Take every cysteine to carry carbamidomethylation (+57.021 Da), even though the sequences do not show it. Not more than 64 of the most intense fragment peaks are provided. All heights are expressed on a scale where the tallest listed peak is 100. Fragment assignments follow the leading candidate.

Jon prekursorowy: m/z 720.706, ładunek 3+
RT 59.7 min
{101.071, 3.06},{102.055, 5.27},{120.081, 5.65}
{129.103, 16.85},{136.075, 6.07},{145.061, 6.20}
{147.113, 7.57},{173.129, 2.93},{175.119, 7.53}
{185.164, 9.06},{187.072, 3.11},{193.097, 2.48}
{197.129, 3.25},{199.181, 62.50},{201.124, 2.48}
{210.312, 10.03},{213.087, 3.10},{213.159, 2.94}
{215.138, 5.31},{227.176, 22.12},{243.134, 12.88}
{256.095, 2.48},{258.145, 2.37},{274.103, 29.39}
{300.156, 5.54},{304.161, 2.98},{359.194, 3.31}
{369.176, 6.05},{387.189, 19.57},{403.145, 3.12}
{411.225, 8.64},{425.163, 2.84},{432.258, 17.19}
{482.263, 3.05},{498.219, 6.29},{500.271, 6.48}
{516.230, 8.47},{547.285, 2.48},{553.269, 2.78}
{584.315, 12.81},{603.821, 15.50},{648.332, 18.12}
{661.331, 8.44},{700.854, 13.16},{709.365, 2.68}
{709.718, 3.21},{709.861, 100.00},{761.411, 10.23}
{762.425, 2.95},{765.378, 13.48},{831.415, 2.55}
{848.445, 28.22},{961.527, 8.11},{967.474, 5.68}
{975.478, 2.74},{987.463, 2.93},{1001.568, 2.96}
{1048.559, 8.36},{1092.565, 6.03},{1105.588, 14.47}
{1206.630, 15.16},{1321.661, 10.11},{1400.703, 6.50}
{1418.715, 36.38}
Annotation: y1 at 175.12; y2 at 304.16; y3 at 432.26; y4 at 547.29; y5 at 648.33; y6 at 761.41; y7 at 848.45; y8 at 961.53; y9 at 1048.56; y10 at 1105.59; y11 at 1206.63; y11 2+ at 603.82; y12 at 1321.66; y12 2+ at 661.33; y13 at 1418.72; y13 2+ at 709.86; y18 2+ at 967.47; b2 at 227.18; b5 at 500.27; y7-NH3 at 831.42; y13-H2O at 1400.70; y13-H2O 2+ at 700.85; y14-H2O 2+ at 765.38; b5-H2O at 482.26; a2 at 199.18; int(SG) at 145.06; int(LS-CO) at 173.13; int(GE) at 187.07; int(IT-H2O) at 197.13; int(LS) at 201.12; int(PN[+0.9840]) at 213.09; int(IT) at 215.14; int(EI) at 243.13; int(SGE-H2O) at 256.10; int(KE) at 258.15; int(SGE) at 274.10; int(GEI) at 300.16; int(TGSI) at 359.19; int(LSGE) at 387.19; E immonium at 102.06
Ranking:
  ILSGEIEPN[+0.9840]TGSISITDKER (firm)
Modifications: deamidation on N9; Elemental formula: C91H154N24O36; Matched intensity: 80%; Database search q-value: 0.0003; Order not fixed by the main ion series: S3-E5, I6-E7

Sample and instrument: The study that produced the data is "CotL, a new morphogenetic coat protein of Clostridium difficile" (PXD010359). Species: Clostridioides difficile 630. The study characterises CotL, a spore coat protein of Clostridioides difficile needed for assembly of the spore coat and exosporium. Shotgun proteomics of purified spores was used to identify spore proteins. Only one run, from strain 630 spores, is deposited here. Sample conditions: strain: 630; material: spores; extract: total spore proteins, urea 8 M. Peptides were generated by digestion with trypsin. The mass spectrometer used was Q Exactive HF, with HCD as the fragmentation method.